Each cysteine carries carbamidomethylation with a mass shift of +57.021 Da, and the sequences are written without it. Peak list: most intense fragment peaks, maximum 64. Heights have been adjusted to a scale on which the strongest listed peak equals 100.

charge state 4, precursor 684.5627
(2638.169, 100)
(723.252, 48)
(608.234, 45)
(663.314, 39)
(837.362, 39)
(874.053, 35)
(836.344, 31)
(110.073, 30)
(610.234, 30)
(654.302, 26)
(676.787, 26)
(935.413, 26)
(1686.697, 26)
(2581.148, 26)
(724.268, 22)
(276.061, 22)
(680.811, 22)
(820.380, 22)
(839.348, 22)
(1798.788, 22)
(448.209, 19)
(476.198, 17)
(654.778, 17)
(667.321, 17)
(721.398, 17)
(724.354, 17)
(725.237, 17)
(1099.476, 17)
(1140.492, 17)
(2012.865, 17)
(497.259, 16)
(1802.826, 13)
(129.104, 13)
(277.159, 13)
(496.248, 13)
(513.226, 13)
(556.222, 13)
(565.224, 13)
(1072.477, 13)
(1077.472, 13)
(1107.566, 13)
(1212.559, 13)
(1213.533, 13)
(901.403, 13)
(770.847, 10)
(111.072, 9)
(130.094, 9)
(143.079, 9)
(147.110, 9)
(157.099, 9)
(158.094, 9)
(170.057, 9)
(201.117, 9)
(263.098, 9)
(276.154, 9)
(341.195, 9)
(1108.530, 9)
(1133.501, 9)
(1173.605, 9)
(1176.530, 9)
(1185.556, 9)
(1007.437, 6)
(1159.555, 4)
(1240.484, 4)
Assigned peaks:
y1 147.110
y2 276.154
y4 448.209
y5 608.234
y6 723.252
y7 836.344
y8 935.413
b2 157.099
b7 724.354
a2 129.104
immonium H 110.073
Possible sequences:
#1 VGTSIHEVDLGYDHNYVLDCGDEK [90%]
Elemental formula: C117H175N31O43S
Theoretical neutral mass: 2734.2181 Da
Bond coverage: 9 of 23
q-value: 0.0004
Organism: Actinidia chinensis
Residues whose order the peaks leave open: V1-G2, T3-E7, V8-Y16, G21-D22

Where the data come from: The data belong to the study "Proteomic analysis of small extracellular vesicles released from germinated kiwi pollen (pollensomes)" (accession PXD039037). The sample originates from Actinidia chinensis. Conditions of this sample: material: extracellular vesicles from pollen; treatment: germinated pollen; medium: germination medium (10% sucrose, boric acid, calcium nitrate). Protein digestion was performed with trypsin. MS used: TripleTOF 6600.